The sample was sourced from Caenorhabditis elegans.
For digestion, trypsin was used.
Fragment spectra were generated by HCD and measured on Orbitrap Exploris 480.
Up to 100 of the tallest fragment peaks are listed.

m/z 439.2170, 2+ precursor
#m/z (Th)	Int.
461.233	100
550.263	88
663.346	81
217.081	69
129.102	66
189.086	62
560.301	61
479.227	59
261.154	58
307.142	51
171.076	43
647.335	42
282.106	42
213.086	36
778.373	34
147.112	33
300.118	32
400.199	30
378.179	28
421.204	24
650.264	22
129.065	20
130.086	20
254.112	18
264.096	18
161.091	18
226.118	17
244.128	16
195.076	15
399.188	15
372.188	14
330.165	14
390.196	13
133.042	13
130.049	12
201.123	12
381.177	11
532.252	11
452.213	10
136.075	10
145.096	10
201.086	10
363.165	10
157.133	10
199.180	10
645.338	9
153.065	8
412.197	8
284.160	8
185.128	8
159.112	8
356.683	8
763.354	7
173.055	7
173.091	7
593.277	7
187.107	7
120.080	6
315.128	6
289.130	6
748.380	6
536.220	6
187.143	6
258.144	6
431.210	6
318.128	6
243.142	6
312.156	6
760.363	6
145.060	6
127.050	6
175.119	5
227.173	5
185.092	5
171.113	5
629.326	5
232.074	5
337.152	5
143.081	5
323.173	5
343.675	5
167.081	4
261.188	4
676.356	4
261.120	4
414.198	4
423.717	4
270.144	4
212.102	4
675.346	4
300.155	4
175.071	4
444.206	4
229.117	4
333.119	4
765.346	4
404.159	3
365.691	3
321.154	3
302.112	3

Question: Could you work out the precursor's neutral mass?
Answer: M = (m/z − 1.00728) × 2 = 876.419 Da.

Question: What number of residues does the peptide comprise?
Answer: The peptide has 8 residues.

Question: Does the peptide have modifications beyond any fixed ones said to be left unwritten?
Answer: Yes, the peptide is modified: acetylation on the N-terminus.

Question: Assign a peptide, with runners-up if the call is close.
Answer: [Acetyl]-STSVAENK
Reliability: firm, 99%

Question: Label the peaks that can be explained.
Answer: 461.233 y4; 129.102 y1-H2O; 560.301 y5; 261.154 y2; 647.335 y6; 213.086 b2-H2O; 147.112 y1; 300.118 b3-H2O; 130.086 y1-NH3; 244.128 y2-NH3; 399.188 b4-H2O; 372.188 y3-H2O; 390.196 y3; 130.049 b1; 315.128 AEN internal; 748.380 y7; 258.144 SVA internal; 318.128 b3; 243.142 y2-H2O; 629.326 y6-H2O; 414.198 VAEN internal; 300.155 VAE internal; 444.206 y4-NH3; 365.691 y7-H2O(2+)

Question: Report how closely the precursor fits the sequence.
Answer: The calculated m/z is 439.2167, so the error is +0.6 ppm.

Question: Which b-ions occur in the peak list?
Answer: b1 and b3.